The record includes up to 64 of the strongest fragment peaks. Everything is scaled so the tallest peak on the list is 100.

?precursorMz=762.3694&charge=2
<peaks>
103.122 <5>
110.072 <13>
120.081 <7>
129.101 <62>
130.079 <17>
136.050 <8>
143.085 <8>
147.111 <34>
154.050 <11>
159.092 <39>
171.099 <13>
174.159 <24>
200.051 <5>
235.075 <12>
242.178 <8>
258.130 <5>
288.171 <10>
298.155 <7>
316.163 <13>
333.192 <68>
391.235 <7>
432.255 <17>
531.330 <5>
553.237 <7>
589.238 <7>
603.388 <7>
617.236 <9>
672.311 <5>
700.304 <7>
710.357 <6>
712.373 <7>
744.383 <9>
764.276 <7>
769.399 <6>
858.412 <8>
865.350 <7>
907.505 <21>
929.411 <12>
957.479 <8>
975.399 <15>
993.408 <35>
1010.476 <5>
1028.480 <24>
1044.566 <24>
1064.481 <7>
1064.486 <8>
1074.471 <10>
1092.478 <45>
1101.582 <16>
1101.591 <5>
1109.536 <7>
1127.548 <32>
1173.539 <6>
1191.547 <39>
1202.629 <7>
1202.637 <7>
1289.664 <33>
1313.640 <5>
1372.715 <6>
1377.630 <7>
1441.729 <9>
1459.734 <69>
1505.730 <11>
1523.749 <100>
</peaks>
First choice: SM[Oxidation]STGHFTQVVWK, secure, 99%
Formula: C68H102N18O20S
Bonds covered: 10 of 12
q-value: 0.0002
Cleavage: one end was not made by the enzyme
Order taken from the database: S1-M2, F7-T8
Fragment matches: immonium H (110.07), immonium F (120.08), y1-H2O (129.10), y1 (147.11), immonium W (159.09), b2 (235.08), y2-NH3 (316.16), y2 (333.19), y3 (432.26), y4 (531.33), b6-CH4SO (553.24), a6 (589.24), b6 (617.24), b7-CH4SO (700.30), b8 (865.35), y7 (907.51), b9-CH4SO (929.41), b9-H2O (975.40), b9 (993.41), b10-CH4SO (1028.48), y8 (1044.57), a10 (1064.48), b10-H2O (1074.47), b10 (1092.48), y9 (1101.58), b11-CH4SO (1127.55), b11-H2O (1173.54), b11 (1191.55), y10 (1202.63), y11 (1289.66), b12 (1377.63)

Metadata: The enzyme used for digestion was trypsin.